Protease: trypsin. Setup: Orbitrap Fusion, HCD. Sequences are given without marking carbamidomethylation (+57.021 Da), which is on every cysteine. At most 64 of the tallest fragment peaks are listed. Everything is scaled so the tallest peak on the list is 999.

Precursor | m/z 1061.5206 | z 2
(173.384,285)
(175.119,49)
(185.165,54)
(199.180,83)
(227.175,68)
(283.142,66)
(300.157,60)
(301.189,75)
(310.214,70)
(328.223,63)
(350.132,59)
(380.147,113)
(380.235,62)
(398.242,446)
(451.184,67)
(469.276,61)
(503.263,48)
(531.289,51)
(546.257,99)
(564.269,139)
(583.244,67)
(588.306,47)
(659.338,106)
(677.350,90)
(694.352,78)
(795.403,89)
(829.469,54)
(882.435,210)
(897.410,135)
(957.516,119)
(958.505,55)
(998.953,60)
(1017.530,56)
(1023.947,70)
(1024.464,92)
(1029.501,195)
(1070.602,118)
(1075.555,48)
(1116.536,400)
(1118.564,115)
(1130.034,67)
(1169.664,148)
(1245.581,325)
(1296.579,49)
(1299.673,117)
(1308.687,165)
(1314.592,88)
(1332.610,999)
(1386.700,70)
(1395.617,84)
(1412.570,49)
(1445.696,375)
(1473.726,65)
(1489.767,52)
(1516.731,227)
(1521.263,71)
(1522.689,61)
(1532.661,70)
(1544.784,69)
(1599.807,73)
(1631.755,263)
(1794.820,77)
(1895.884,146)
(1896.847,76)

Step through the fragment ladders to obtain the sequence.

Neutral mass 2121.027 Da (precursor m/z 1061.5206, 2+).

For the y series, read from the C-terminus and start from water plus a proton (19.018):
y1 175.119: +156.101 = R
y? 531.289: +356.170 = an open gap
y? 694.352: +163.063 = Y
y? 795.403: +101.051 = T
y? 882.435: +87.032 = S
y? 1029.501: +147.066 = F
y? 1116.536: +87.035 = S
y? 1245.581: +129.045 = E
y? 1332.610: +87.029 = S
y? 1445.696: +113.086 = L/I
y? 1516.731: +71.035 = A
y? 1631.755: +115.024 = D
y? 1794.820: +163.065 = Y
y? 1895.884: +101.064 = T
Gap from the last y ion to MH+: 226.15 = possibly L/I + L/I

The b series goes from the N-terminus, and its starting value is a proton (1.007):
b2 227.175: +226.168 = possibly L/I + L/I
b3 328.223: +101.048 = T
b? 677.350: +349.127 = a gap consistent with W + Y

The steps fix [226.168]TYDALSESFSTY[356.170]R, where a mass stands for residues that they leave open. L is written for L/I.

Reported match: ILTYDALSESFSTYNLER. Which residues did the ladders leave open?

- IL: calculated 226.168, observed 226.168
- NLE: calculated 356.170, observed 356.170
Calculated mass 2121.027 Da; observed 2121.027 Da.

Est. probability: 99%
Explained peaks: 175.119 -> y1, 531.289 -> y4, 694.352 -> y5, 795.403 -> y6, 882.435 -> y7, 1029.501 -> y8, 1116.536 -> y9, 1245.581 -> y10, 1332.610 -> y11, 1445.696 -> y12, 1516.731 -> y13, 1631.755 -> y14, 1794.820 -> y15, 1895.884 -> y16, 227.175 -> b2, 328.223 -> b3, 677.350 -> b6, 1314.592 -> y11-H2O, 310.214 -> b3-H2O, 588.306 -> b5-H2O, 659.338 -> b6-H2O, 199.180 -> a2, 300.157 -> int. DAL, 350.132 -> int. YDA, 380.147 -> int. TYD, 451.184 -> int. TYDA